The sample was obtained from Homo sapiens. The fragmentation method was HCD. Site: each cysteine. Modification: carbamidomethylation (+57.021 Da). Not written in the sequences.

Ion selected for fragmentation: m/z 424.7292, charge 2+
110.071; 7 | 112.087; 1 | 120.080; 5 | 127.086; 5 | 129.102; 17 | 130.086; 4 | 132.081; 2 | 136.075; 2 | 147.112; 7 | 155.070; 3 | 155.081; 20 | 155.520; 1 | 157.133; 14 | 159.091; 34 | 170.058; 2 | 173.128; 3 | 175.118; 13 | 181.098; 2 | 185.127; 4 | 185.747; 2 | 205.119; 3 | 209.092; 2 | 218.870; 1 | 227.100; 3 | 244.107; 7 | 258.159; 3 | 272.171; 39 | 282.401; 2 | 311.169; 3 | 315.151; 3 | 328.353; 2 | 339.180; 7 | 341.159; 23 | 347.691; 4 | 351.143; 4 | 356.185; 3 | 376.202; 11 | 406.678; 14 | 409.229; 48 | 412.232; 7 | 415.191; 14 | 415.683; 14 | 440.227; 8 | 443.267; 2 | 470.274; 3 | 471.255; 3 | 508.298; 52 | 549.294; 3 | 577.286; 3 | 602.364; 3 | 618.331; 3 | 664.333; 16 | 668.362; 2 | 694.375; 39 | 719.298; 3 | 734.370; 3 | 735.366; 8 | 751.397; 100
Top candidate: PGWVHPR (firm)
Formula: C40H57N13O8; Calculated monoisotopic mass: 847.4453 Da; Error: -1.7 ppm; Observed mass: 847.444 Da; Stretches of unproven order: none
Ion assignments:
110.071,imm. H
112.087,imm. R-NH3
127.086,a_2
155.081,b_2
159.091,imm. W
175.118,y_1
244.107,int(GW)
272.171,y_2
339.180,y_5-NH3 2+
341.159,b_3
347.691,y_5 2+
376.202,y_6 2+
409.229,y_3
412.232,a_4
440.227,b_4
508.298,y_4
549.294,a_5
577.286,b_5
694.375,y_5
734.370,y_6-NH3
751.397,y_6